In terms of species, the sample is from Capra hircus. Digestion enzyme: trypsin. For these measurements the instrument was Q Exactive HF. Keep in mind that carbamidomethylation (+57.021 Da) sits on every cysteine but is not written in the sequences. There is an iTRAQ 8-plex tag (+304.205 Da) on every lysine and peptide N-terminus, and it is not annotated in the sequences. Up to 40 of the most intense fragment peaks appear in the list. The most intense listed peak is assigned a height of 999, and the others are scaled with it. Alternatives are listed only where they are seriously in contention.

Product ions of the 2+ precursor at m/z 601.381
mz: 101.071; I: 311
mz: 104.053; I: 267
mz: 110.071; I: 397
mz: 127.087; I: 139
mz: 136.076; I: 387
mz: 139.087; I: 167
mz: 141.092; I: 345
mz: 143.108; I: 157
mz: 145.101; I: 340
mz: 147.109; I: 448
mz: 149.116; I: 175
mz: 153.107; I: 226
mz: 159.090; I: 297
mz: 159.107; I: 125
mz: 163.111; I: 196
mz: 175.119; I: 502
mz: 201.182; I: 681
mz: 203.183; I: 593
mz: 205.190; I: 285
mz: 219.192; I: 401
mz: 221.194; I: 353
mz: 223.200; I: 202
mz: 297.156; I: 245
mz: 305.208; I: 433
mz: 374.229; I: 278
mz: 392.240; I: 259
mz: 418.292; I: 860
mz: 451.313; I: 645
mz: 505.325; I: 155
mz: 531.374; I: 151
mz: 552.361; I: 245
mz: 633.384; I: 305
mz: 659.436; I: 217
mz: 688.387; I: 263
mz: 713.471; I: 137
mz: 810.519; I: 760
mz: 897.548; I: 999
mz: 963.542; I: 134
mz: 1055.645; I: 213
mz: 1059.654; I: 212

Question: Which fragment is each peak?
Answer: y1 +R 175.119, y6 713.471, y7 +P 810.519, b1 +S 392.240, b4 +PAQ 688.387, b6-NH3 897.548, PAQ internal 297.156, Q immonium 101.071

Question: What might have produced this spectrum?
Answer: SPAQILLR, 98%

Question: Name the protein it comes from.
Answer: Aldo-keto reductase family 1 member A1 (A0A8C2RVP2), residues 335 to 342; it is shared, with other genes numbering 3.